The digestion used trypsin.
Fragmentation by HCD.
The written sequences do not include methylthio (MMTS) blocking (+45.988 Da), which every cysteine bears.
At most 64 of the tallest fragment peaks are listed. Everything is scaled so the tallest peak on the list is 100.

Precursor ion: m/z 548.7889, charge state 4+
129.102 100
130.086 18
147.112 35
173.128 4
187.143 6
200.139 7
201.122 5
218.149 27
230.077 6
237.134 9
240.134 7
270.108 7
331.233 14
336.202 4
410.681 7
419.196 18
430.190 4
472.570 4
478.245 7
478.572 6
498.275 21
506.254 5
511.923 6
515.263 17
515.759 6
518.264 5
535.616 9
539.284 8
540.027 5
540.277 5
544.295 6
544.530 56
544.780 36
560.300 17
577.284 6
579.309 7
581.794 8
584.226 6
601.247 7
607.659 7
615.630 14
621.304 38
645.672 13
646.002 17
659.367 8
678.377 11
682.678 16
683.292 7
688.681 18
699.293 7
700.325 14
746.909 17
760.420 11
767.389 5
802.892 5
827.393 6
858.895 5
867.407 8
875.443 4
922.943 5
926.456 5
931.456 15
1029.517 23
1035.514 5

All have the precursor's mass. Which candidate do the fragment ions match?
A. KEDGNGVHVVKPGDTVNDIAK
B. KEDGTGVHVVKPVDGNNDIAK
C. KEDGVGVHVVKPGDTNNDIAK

Final answer: A, KEDGNGVHVVKPGDTVNDIAK. Count of matched b and y ions: 27 for A, 10 for B and 10 for C.

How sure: very high
Peak annotations: y1-H2O at 129.102; p-NH3++++ at 544.530; b18+++ at 621.304; p-NH3++++ iso1 at 544.780; y1 at 147.112; y2 at 218.149; y10 at 1029.517; y14+++ at 498.275; y1-NH3 at 130.086; y20+++ at 688.681; b8++ at 419.196; y5 at 560.300; y10++ at 515.263; y19+++ iso1 at 646.002; y14++ at 746.909; b20+++ at 682.678; b18++ at 931.456; y3 at 331.233; b7 at 700.325; y19+++ at 645.672; y7 at 760.420; y13++ at 678.377; internal VH at 237.134; y6 at 659.367; b6 at 601.247; y2-H2O at 200.139; y11++ at 579.309; b7-NH3 at 683.292; b8-NH3++ at 410.681; b2-H2O at 240.134; b14+++ at 478.245; internal PGD at 270.108; b6-NH3 at 584.226; b15+++ at 511.923; internal ND at 230.077; y2-NH3 at 201.122; b10 at 1035.514; y10-H2O++ at 506.254; b10++ at 518.264; b15++ at 767.389; b18-NH3++ at 922.943; y8 at 875.443; b4 at 430.190; internal VHV at 336.202